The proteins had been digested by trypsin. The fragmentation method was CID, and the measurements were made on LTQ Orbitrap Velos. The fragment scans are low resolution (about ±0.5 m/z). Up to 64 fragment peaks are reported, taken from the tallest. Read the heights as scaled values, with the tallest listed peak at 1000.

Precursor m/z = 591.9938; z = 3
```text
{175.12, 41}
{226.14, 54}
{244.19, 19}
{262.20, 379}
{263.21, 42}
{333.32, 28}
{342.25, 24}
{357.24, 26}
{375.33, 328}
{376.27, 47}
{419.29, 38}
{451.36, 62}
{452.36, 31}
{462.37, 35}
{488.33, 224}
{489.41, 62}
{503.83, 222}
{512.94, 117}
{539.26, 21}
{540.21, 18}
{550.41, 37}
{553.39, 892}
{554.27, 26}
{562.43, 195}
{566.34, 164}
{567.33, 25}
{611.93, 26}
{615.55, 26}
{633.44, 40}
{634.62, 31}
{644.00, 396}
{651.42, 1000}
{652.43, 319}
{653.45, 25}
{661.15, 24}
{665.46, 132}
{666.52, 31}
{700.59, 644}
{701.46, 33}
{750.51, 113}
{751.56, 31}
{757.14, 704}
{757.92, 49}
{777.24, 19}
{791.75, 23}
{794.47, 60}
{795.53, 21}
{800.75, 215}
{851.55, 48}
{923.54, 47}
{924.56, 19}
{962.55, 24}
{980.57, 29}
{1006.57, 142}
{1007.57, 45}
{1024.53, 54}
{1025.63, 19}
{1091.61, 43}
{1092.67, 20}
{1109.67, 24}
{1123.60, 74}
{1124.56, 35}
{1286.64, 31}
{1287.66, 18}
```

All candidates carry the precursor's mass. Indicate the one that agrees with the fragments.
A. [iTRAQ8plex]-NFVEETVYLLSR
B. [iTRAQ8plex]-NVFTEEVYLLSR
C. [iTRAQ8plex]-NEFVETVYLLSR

A. The b and y ions that match come to 18 for A, 13 for B and 16 for C.

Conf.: secure
Peak assignments:
y1	175.12
y2	262.20
y3-H2O	357.24
y3	375.33
y3+i	376.27
b1	419.29
y4	488.33
y4+i	489.41
b6-H2O(2+)	503.83
b6(2+)	512.94
b7-H2O(2+)	553.39
b7(2+)	562.43
b2	566.34
b2+i	567.33
y5-H2O	633.44
b8(2+)	644.00
y5	651.42
y5+i	652.43
b3	665.46
b3+i	666.52
b9(2+)	700.59
y6	750.51
y6+i	751.56
b10(2+)	757.14
b4	794.47
b4+i	795.53
b11(2+)	800.75
y7	851.55
b5	923.54
b5+i	924.56
y8-H2O	962.55
y8	980.57
b6-H2O	1006.57
b6	1024.53
b6+i	1025.63
y9-H2O	1091.61
y9-H2O+i	1092.67
y9	1109.67
b7	1123.60
b7+i	1124.56
b8	1286.64
b8+i	1287.66